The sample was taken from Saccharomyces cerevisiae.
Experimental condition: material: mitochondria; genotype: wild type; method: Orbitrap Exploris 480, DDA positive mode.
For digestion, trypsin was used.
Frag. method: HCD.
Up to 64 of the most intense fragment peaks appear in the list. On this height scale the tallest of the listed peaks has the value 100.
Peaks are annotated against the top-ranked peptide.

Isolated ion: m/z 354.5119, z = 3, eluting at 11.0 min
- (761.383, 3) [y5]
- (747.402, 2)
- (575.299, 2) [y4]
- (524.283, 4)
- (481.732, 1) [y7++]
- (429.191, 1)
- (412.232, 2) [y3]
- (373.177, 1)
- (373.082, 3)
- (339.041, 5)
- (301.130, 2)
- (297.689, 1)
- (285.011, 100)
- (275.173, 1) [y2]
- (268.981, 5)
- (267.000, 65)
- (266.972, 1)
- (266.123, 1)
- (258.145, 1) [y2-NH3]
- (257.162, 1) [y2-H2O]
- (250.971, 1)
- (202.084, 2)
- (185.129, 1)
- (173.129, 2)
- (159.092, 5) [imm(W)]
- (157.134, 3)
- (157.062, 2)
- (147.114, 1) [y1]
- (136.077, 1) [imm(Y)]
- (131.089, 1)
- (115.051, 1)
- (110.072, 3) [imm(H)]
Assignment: VSNWYHQK
ID confidence: very likely, 90%
Molecular formula: C49H68N14O13
Monoisotopic mass: 1060.5090 Da
Mass error: +4.6 ppm
Bond coverage: 6 of 7
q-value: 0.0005
Source protein: Succinate dehydrogenase [ubiquinone] cytochrome b subunit, mitochondrial (SDH3, P33421)
Observed mass: 1060.514 Da
Order not shown by the fragments: S2-N3